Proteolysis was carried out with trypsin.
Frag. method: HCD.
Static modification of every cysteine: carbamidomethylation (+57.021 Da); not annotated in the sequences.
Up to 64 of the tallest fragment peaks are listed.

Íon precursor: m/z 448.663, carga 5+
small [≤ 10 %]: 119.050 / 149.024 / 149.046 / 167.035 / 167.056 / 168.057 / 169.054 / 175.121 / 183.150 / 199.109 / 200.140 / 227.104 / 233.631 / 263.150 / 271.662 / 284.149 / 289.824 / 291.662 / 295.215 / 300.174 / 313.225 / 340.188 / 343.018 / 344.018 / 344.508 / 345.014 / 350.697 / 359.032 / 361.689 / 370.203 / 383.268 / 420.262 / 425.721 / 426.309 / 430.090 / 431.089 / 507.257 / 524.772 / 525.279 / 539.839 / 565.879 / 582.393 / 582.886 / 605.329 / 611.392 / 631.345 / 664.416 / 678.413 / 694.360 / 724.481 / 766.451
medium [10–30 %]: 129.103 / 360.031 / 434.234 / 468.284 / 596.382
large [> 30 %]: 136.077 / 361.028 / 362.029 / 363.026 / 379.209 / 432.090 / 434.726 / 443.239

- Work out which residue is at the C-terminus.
  R, that is, arginine.

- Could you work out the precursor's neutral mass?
  Applying (m/z − 1.00728) × 5 yields 2238.279 Da.

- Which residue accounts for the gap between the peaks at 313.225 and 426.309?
  The gap comes to 113.084. The residue that fits is leucine or isoleucine (L/I), residue mass 113.084.

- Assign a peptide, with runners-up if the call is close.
  1) AKLIGQIKPELYQGTGPGGRR (high)

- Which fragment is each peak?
  136.077: immonium Y, 175.121: y1, 200.140: b2, 263.150: y5-NH3^2, 271.662: y5^2, 291.662: y6-NH3^2, 295.215: b3-H2O, 300.174: y6^2, 313.225: b3, 340.188: int PEL, 350.697: y7^2, 370.203: y8-H2O^2, 379.209: y8^2, 426.309: b4, 434.234: y9-H2O^2, 434.726: y9-NH3^2, 443.239: y9^2, 468.284: int IKPE, 524.772: y10^2, 539.839: b10^2, 596.382: b11^2, 605.329: y17^3, 611.392: b6, 694.360: y13^2, 724.481: b7

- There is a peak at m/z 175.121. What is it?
  mz=175.121; ion=y1; description=the last residue (R), charge 1+

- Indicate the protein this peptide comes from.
  Synaptotagmin-3 (SYT3, Q9BQG1), residues 264 to 284.

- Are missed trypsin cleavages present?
  2; cleavage was missed after K2 and R20.